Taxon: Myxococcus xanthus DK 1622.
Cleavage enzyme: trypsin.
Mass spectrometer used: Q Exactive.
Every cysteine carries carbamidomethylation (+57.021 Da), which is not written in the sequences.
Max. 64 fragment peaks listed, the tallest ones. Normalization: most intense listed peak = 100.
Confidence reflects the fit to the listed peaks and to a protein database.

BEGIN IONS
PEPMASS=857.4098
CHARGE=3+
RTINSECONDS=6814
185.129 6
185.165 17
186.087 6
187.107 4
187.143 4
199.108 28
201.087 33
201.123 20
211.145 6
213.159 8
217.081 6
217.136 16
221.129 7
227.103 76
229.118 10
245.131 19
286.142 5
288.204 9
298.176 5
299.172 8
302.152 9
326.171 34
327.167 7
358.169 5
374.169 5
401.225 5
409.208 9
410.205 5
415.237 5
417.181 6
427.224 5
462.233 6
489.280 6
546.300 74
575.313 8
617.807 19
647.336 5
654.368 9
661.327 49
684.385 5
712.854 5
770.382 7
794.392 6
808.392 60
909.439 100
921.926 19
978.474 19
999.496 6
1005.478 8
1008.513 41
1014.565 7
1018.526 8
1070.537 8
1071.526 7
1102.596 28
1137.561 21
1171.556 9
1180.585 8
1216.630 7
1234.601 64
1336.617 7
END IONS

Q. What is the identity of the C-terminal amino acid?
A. The residue is arginine (R).

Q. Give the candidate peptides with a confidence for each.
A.
- LMGIDWTDVGTFPEVTFDGSNLR	99%

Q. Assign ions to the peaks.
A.
y2: 288.204
y4: 489.280
y5: 546.300
y6: 661.327
y7: 808.392
y8: 909.439
y9: 1008.513
y10: 1137.561
y11: 1234.601
y11++: 617.807
y14++: 770.382
b2: 245.131
b3: 302.152
b4: 415.237
b12: 1336.617
b11-H2O: 1171.556
a2: 217.136
int. PE-CO: 199.108
int. VT: 201.123
int. TD: 217.081
int. PE: 227.103
int. ID: 229.118
int. GID: 286.142
int. PEV: 326.171
int. FPE: 374.169
int. MGID: 417.181